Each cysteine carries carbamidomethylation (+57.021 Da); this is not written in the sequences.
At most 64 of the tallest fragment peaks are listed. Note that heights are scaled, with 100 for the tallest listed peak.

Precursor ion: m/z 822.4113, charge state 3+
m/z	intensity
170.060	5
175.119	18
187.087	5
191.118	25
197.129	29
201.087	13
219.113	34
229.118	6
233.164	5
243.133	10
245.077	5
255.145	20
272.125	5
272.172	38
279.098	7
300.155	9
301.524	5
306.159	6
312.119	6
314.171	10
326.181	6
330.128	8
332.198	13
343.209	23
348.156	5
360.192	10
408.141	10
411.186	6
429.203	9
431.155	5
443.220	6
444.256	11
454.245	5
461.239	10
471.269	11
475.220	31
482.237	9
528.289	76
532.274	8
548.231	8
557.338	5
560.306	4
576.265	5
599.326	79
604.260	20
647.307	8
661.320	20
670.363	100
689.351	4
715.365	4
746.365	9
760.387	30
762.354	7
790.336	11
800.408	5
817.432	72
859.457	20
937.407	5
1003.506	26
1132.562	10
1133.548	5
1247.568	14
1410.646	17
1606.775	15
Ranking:
1. AFIEAEVVPVYDEWFAAGQAPR (prob. 99%)
Precursor mass error: +2.3 ppm
Matched intensity: 85%
Backbone bonds with an ion: 18 of 21
Protein: Acyl-CoA dehydrogenase family protein (OGH68_12605, A0ABY6I8C4)
Location: 19-40
Species: Streptomyces peucetius
Order not shown by the fragments: A1-F2, P9-V10, Y11-D12
Annotated peaks:
- 175.119: y1+
- 191.118: a2+
- 197.129: int(VP)
- 201.087: int(EA)
- 219.113: b2+
- 229.118: int(EV)
- 243.133: int(IE)
- 245.077: int(DE)
- 255.145: y2-NH3+
- 272.172: y2+
- 279.098: int(YD)
- 300.155: int(AEV)
- 312.119: int(EAE-H2O)
- 314.171: int(IEA)
- 326.181: y3-NH3+
- 330.128: int(EAE)
- 332.198: b3+
- 343.209: y3+
- 360.192: int(PVY)
- 408.141: int(YDE)
- 431.155: int(DEW)
- 454.245: y4-NH3+
- 461.239: b4+
- 471.269: y4+
- 475.220: int(PVYD)
- 528.289: y5+
- 532.274: b5+
- 599.326: y6+
- 604.260: int(PVYDE)
- 661.320: b6+
- 670.363: y7+
- 760.387: b7+
- 790.336: int(PVYDEW)
- 800.408: y8-NH3+
- 817.432: y8+
- 859.457: b8+
- 1003.506: y9+
- 1132.562: y10+
- 1410.646: y12+
- 1606.775: y14+

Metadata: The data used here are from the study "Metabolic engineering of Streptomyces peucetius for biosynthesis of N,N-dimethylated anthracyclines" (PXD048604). Source organism: Streptomyces peucetius subsp. caesius. The proteins had been digested by trypsin. Recorded with HCD fragmentation (instrument: Q Exactive HF).